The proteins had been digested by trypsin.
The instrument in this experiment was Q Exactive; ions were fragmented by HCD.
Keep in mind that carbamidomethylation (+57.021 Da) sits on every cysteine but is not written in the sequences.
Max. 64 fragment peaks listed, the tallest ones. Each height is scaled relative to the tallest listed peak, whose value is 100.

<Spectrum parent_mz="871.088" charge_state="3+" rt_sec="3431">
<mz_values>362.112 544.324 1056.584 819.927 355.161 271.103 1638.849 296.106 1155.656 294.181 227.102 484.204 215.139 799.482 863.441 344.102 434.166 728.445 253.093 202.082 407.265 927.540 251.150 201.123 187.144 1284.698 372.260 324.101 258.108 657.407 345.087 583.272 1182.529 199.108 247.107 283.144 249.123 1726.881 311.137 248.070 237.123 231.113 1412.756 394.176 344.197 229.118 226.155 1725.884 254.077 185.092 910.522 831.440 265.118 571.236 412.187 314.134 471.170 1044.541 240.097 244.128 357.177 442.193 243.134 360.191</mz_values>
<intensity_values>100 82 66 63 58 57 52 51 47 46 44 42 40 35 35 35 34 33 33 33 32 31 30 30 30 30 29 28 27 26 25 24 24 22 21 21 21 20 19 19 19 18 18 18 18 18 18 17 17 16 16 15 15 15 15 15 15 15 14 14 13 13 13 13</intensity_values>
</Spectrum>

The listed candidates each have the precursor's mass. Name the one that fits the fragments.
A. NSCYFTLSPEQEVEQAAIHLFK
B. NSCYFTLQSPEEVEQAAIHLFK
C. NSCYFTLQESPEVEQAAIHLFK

(A)
Matches among the b and y ions: 17 for A, 14 for B and 14 for C.

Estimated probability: 99%
Annotation:
- y2, 294.181
- y3, 407.265
- y4, 544.324
- y5, 657.407
- y6, 728.445
- y7, 799.482
- y8, 927.540
- y9, 1056.584
- y10, 1155.656
- y11, 1284.698
- y12, 1412.756
- y14, 1638.849
- y14²⁺, 819.927
- y15, 1725.884
- y15²⁺, 863.441
- b2, 202.082
- b3, 362.112
- y8-NH3, 910.522
- b3-H2O, 344.102
- b3-NH3, 345.087
- SP internal, 185.092
- TL-CO internal, 187.144
- PE-CO internal, 199.108
- LS internal, 201.123
- TL internal, 215.139
- PE internal, 227.102
- EV internal, 229.118
- FT-H2O internal, 231.113
- EQ-H2O internal, 240.097
- SC internal, 248.070
- FT internal, 249.123
- IH internal, 251.150
- EQ internal, 258.108
- YF-CO internal, 283.144
- CY-CO internal, 296.106
- YF internal, 311.137
- SPE internal, 314.134
- CY internal, 324.101
- PEQ internal, 355.161
- QEV internal, 357.177
- YFT-H2O internal, 394.176
- YFT internal, 412.187
- SPEQ internal, 442.193
- CYF internal, 471.170
- PEQE internal, 484.204
- PEQEV internal, 583.272
- y15+i, 1726.881